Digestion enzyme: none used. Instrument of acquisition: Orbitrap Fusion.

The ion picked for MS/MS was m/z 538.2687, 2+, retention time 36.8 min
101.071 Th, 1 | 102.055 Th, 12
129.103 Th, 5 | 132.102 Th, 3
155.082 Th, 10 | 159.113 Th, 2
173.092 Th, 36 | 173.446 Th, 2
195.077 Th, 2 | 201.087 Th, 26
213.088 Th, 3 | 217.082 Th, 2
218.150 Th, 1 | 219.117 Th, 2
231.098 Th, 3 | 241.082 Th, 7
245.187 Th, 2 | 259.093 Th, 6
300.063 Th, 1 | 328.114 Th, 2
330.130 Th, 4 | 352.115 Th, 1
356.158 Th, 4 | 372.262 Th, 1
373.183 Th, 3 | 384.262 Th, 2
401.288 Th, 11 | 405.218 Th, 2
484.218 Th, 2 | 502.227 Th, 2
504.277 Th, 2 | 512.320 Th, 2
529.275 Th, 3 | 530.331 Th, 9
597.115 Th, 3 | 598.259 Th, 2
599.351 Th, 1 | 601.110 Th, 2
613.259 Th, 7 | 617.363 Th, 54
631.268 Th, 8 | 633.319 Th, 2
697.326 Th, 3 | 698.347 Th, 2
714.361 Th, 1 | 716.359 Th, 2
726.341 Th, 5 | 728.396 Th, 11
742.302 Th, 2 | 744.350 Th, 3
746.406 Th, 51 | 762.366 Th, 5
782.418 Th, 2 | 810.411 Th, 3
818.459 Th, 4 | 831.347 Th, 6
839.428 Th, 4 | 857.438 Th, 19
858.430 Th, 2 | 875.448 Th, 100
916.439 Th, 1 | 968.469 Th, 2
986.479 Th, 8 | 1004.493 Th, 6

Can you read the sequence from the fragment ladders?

Since the precursor at m/z 538.2687 has charge 2+, its neutral mass is 1074.523 Da.

Starting from water plus a proton (19.018), the y series reads from the C-terminus:
y1 132.102: +113.084 = L/I
y2 245.187: +113.085 = L/I
y3 401.288: +156.101 = R
y4 530.331: +129.043 = E
y5 617.363: +87.032 = S
y6 746.406: +129.043 = E
y7 875.448: +129.042 = E
y8 1004.493: +129.045 = E
Delta (MH+ - last y): 71.04 = A

b series, read from the N-terminus, beginning at a proton (1.007):
b2 201.087: +200.080 = tentatively A + E, or C + P, order unknown
b3 330.130: +129.043 = E
b? 831.347: +501.217 = an unresolved gap
Taking water and the last b ion from MH+ leaves 226.17 = perhaps L/I + L/I

Record: peptide AEEESERLL, matched; mass 1074.519 Da, calculated. The masses do not tell L from I, so that choice is not read from the ladders.

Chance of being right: 99%
Ion assignments:
y1 132.10
y2 245.19
y3 401.29
y4 530.33
y5 617.36
y6 746.41
y7 875.45
y8 1004.49
b2 201.09
b3 330.13
b7 831.35
y3-NH3 384.26
y4-H2O 512.32
y5-H2O 599.35
y6-H2O 728.40
y7-H2O 857.44
y7-NH3 858.43
y8-H2O 986.48
a2 173.09
int. ES 217.08
int. EE-CO 231.10
int. EE-H2O 241.08
int. EE 259.09
int. SER 373.18
int. ESER 502.23
immonium E 102.06